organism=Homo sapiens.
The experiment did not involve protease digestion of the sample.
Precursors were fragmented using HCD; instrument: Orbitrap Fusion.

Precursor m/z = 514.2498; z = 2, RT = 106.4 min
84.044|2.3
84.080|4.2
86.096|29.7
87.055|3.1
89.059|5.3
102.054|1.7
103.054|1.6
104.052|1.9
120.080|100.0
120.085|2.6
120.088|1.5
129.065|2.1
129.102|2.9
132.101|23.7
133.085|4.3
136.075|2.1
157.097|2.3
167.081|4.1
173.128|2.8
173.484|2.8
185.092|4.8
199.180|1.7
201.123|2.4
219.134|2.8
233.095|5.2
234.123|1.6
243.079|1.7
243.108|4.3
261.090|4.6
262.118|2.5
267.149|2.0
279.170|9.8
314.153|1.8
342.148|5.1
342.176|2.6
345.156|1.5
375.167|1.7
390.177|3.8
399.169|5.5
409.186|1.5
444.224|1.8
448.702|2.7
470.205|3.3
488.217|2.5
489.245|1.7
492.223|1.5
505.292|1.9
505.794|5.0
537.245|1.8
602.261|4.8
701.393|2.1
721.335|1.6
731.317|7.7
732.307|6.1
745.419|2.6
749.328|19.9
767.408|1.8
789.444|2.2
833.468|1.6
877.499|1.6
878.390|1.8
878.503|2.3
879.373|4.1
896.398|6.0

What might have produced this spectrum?
EMVGANFFL, near certain, 99%

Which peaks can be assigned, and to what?
84.044 -> immonium E-H2O; 86.096 -> immonium L/I; 87.055 -> immonium N; 102.054 -> a1+; 104.052 -> immonium M; 120.080 -> immonium F; 129.065 -> int GA; 129.102 -> int VG-CO; 132.101 -> y1+; 157.097 -> int VG; 233.095 -> a2+; 234.123 -> int NF-CO; 243.079 -> b2-H2O+; 243.108 -> int GAN; 261.090 -> b2+; 262.118 -> int NF; 279.170 -> y2+; 342.148 -> b3-H2O+; 342.176 -> int VGAN; 390.177 -> int GANF; 399.169 -> b4-H2O+; 409.186 -> int NFF; 470.205 -> b5-H2O+; 488.217 -> b5+; 602.261 -> b6+; 721.335 -> a7+; 731.317 -> b7-H2O+; 732.307 -> b7-NH3+; 749.328 -> b7+; 767.408 -> y7+; 878.390 -> b8-H2O+; 879.373 -> b8-NH3+; 896.398 -> b8+

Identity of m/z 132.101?
That's y1+ at m/z 132.101, in other words the last residue (L), charge 1+.

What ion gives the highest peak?
The peak at m/z 120.080 is assigned to immonium F, which represents the immonium ion of phenylalanine.

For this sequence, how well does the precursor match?
Calc. m/z 514.2495, error +0.6 ppm.

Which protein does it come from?
Sorting nexin-18 (SNX18, Q96RF0), residues 401 to 409.